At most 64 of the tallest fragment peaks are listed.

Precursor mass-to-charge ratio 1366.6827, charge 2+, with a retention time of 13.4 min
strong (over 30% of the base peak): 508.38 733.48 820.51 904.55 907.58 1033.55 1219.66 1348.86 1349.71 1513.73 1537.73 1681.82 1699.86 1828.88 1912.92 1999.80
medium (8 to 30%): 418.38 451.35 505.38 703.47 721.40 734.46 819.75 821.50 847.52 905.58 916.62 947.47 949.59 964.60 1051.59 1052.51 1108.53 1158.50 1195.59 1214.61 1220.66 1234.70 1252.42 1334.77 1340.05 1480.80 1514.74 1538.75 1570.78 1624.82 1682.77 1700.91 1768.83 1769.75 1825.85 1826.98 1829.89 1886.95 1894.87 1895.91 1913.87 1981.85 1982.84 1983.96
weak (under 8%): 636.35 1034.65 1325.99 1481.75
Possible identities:
- (tmtpro)-LSSEVSGSGSGNFGEEGNPQGK(tmtpro) - 99%
Chemical formula: C102[13C]14H184N28[15N]4O43 | Theoretical neutral mass: 2731.3546 Da | Precursor error: -1.4 ppm | Intensity explained: 79% | Backbone bonds with an ion: 19 of 21 | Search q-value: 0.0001 | Protein match: Insulin receptor substrate 4 (IRS4, O14654) | Taxon: Homo sapiens | Order taken from the database: S3-E4, N12-F13
Ion assignments: 451.35 is y1 | 508.38 is y2 | 636.35 is y3 | 733.48 is y4 | 847.52 is y5 | 904.55 is y6 | 1033.55 is y7 | 1219.66 is y9 | 1480.80 is y11 | 1537.73 is y12 | 1624.82 is y13 | 1681.82 is y14 | 1768.83 is y15 | 1825.85 is y16 | 1912.92 is y17 | 418.38 is b1 | 505.38 is b2 | 721.40 is b4 | 820.51 is b5 | 907.58 is b6 | 964.60 is b7 | 1051.59 is b8 | 1108.53 is b9 | 1195.59 is b10 | 1513.73 is b13 | 1570.78 is b14 | 1699.86 is b15 | 1828.88 is b16 | 1999.80 is b18 | 1894.87 is y17-H2O | 703.47 is b4-H2O | 1234.70 is b11-H2O | 1981.85 is b18-H2O | 1982.84 is b18-NH3 | 734.46 is y4 M+1 | 821.50 is b5 M+1 | 905.58 is y6 M+1 | 1034.65 is y7 M+1 | 1052.51 is b8 M+1 | 1220.66 is y9 M+1 | 1481.75 is y11 M+1 | 1514.74 is b13 M+1 | 1538.75 is y12 M+1 | 1700.91 is b15 M+1 | 1769.75 is y15 M+1 | 1826.98 is y16 M+1 | 1829.89 is b16 M+1 | 1913.87 is y17 M+1 | 1983.96 is b18-NH3 M+1

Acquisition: The sample was sourced from Homo sapiens. Sample conditions: strain: HEK293T; material: cultured cells; extract: AHA-labelled newly synthesized proteins, streptavidin enrichment. The proteins were cleaved with trypsin. Acquisition details: instrument Orbitrap Fusion Lumos, fragmentation CID. Fragment tolerance: 0.5 m/z.